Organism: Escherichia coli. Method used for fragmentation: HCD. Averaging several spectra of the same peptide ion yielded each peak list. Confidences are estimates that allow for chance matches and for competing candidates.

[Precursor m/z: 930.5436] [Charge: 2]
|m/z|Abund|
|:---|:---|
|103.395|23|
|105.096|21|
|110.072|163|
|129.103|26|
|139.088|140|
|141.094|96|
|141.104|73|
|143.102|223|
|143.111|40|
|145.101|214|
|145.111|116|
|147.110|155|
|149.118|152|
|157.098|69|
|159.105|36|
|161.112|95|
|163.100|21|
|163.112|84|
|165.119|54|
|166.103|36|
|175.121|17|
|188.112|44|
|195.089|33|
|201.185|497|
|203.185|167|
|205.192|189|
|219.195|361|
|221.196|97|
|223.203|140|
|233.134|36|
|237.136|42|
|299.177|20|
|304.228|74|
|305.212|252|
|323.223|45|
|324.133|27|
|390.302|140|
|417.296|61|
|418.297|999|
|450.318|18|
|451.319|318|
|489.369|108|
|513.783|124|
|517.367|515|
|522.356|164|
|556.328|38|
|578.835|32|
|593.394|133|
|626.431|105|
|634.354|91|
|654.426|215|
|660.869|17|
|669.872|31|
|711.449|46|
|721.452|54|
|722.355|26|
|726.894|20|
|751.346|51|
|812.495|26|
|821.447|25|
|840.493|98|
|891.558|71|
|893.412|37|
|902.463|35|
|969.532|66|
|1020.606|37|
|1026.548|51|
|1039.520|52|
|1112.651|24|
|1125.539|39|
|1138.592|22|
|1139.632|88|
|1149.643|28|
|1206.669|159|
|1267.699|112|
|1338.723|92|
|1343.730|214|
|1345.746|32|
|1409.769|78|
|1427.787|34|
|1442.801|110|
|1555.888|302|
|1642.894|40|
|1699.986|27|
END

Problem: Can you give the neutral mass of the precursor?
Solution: Using (m/z − 1.00728) × 2, the mass is 1859.073 Da.

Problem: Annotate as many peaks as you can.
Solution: b1 (418.297), b2 (517.367), y1 (451.319), tag ion (305.212), b3 (654.426), y10 (1343.730), y2 (522.356), H immonium (110.072), y9 (1206.669), a1 (390.302), y3 (593.394), b7++ (513.783), b9 (1267.699), y11 (1442.801), a2 (489.369), a3 (626.431), b5 (840.493), b10 (1338.723), b9++ (634.354), b8 (1139.632), b11 (1409.769), y6 (891.558), b6 (969.532), y4 (721.452), b7 (1026.548), b4 (711.449), int. VH (237.136), y7 (1020.606), int. HG (195.089), b10++ (669.872), y8 (1149.643), int. HGE (324.133), a5 (812.495), int. GLQ (299.177), b10-H2O++ (660.869)

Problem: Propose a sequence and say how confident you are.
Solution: (+304.21)-LVHGEEGLQAAK(+304.21)
Certainty: secure
Could also be: none in contention

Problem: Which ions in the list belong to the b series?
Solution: b1, b2, b3, b4, b5, b6, b7, b8, b9, b10 and b11.

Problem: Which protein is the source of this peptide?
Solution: Tyrosine--tRNA ligase (tyrS, P0AGJ9), residues 310 to 321.

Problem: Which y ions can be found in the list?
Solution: y1, y2, y3, y4, y6, y7, y8, y9, y10 and y11.